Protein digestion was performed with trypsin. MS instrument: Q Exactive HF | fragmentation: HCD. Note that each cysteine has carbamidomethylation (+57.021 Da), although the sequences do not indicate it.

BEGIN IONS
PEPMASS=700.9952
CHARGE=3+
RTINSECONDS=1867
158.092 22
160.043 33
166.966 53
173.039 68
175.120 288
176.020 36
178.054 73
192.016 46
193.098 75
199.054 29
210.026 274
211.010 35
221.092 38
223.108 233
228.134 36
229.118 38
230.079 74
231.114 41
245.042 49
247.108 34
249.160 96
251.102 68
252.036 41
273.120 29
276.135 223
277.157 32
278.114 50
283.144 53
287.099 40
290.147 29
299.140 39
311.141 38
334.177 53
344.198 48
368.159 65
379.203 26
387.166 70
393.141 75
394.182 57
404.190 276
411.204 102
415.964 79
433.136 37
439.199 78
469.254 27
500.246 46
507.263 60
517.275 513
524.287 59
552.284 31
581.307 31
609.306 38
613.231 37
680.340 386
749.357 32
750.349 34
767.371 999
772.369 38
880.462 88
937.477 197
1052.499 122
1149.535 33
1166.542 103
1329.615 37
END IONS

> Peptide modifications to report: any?
No, nothing to report.

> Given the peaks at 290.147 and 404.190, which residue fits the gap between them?
They sit 114.043 apart, and that matches asparagine (N) (residue mass 114.043).

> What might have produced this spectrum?
- AGFYLGYYNDGLSYLNDR (99%)

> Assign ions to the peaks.
y1 +R at 175.120; y2 +D at 290.147; y3 +N at 404.190; y4 +L at 517.275; y5 +Y at 680.340; y6 +S at 767.371; y7 +L at 880.462; y8 +G at 937.477; y9 +D at 1052.499; y10 +N at 1166.542; y11 +Y at 1329.615; b3 +AGF at 276.135; b4 +Y at 439.199; b5 +L at 552.284; b6 +G at 609.306; b7 +Y at 772.369; y1-NH3 at 158.092; y2-NH3 at 273.120; y3-NH3 at 387.166; y4-NH3 at 500.246; y6-H2O at 749.357; y6-NH3 at 750.349; a4 at 411.204; a5 at 524.287; a6 at 581.307; internal GY-CO at 193.098; internal GY at 221.092; internal SY-CO at 223.108; internal LN at 228.134; internal ND at 230.079; internal YL-CO at 249.160; internal SY at 251.102; internal YL at 277.157; internal YN at 278.114; internal FY-CO at 283.144; internal NDG at 287.099; internal FY at 311.141; internal YLG at 334.177; internal GFY at 368.159; internal YND at 393.141

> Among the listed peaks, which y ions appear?
y1, y2, y3, y4, y5, y6, y7, y8, y9, y10 and y11.

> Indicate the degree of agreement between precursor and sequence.
m/z calculated: 700.9936. Resulting error: +2.3 ppm.